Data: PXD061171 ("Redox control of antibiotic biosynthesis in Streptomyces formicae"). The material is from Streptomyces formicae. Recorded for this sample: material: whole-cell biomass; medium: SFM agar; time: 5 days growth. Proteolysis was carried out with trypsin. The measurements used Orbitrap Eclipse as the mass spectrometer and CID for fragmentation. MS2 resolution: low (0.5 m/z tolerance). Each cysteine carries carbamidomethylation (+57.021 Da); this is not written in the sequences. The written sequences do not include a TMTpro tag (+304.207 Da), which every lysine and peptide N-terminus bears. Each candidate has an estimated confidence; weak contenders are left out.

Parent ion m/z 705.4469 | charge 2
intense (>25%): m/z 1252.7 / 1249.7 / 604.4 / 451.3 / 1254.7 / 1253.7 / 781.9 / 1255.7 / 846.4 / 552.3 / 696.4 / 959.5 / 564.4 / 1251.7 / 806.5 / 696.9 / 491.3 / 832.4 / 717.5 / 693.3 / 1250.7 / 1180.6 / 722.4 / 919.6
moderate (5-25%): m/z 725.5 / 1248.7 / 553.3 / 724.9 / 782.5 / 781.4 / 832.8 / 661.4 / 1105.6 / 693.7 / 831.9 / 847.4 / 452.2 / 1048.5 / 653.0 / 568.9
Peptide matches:
* GEILELK (50%)
* GELLELK (50%)
These differ only by I and L, which have the same mass.
Fragment ions (first sequence): [(451.3, "y1"), (564.4, "y2"), (693.3, "y3"), (806.5, "y4"), (919.6, "y5"), (1048.5, "y6"), (491.3, "b2"), (604.4, "b3"), (717.5, "b4"), (846.4, "b5"), (959.5, "b6"), (696.4, "precursor-H2O^2"), (452.2, "y1+i"), (847.4, "b5+i")]